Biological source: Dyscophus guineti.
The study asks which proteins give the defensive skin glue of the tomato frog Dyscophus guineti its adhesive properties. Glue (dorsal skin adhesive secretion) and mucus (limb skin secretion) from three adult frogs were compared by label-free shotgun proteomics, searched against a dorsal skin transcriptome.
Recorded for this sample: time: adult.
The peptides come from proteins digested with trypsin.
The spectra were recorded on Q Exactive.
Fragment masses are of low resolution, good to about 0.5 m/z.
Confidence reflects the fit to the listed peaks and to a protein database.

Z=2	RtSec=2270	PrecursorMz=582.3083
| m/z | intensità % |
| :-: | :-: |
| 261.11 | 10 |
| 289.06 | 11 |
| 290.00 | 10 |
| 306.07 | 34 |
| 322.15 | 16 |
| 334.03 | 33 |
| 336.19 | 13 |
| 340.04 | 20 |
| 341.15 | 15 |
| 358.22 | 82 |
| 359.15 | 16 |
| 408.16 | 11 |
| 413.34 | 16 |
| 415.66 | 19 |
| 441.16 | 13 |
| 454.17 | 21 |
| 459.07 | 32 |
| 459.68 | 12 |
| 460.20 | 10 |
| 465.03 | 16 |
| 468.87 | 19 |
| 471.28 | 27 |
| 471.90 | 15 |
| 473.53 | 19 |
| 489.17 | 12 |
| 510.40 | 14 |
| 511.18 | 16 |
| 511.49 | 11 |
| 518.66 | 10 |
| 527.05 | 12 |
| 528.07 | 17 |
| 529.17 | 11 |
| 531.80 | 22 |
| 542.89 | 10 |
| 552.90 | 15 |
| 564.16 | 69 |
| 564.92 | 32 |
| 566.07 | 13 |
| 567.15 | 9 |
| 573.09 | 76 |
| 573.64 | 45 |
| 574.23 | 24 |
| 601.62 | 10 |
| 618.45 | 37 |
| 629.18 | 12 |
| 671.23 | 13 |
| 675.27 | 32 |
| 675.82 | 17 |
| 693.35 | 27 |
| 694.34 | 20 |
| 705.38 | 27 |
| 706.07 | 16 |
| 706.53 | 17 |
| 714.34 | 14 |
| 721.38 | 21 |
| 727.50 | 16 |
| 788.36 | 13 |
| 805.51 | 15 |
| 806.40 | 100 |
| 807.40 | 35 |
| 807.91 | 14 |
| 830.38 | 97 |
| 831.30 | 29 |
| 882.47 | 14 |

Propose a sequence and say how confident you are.
1. (-17.03)-QFVTSFLPNK	0.99

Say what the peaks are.
261.11 → y2 +NK
358.22 → y3 +P
471.28 → y4 +L
618.45 → y5 +F
705.38 → y6 +S
806.40 → y7 +T
693.35 → b6
441.16 → b4-H2O
675.27 → b6-H2O
788.36 → b7-H2O
573.09 → p-H2O^2+
359.15 → y3 isotope
807.40 → y7 isotope

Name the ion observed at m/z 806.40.
At m/z 806.40: y7, corresponding to the last 7 residues (TSFLPNK), charge 1+.

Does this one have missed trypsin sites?
Missed sites: 0.

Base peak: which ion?
mz=806.40; ion=y7; description=the last 7 residues (TSFLPNK), charge 1+

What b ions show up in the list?
b6.